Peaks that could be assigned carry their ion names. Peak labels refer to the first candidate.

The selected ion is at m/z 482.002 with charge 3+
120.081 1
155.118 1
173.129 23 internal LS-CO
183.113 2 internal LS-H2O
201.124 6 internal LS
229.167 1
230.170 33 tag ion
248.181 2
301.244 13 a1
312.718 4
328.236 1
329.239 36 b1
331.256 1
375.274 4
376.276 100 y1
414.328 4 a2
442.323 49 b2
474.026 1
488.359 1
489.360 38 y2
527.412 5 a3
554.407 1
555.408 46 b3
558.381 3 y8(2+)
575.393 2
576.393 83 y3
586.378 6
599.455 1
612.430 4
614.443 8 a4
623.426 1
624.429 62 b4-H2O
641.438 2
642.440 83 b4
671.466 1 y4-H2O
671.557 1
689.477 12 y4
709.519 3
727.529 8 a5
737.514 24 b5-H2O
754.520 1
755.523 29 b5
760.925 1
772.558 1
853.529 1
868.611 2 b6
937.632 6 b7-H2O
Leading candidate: [TMT6plex]-VLLSLLSIK[TMT6plex]
Assignment confidence: secure, 99%
Modifications: a TMT 6/10/11-plex tag on the N-terminus and a TMT 6/10/11-plex tag on K9; Molecular formula: C63[13C]8H128N12[15N]2O16; Intensity explained: 94%; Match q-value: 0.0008; From protein: DDB1- and CUL4-associated factor 1 (DCAF1, Q9Y4B6); Neutral mass: 1442.984 Da; Stretches of unproven order: none

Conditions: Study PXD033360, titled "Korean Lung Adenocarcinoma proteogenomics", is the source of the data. The sample was sourced from Homo sapiens. Experimental condition: material: lung tissue; clinical group: never-smoker lung adenocarcinoma without EGFR or ALK alteration; extract: tryptic peptides, high-pH reversed-phase fraction, global proteome; fraction: 7. Proteins were proteolysed with trypsin. Instrument: Q Exactive (fragmentation by HCD).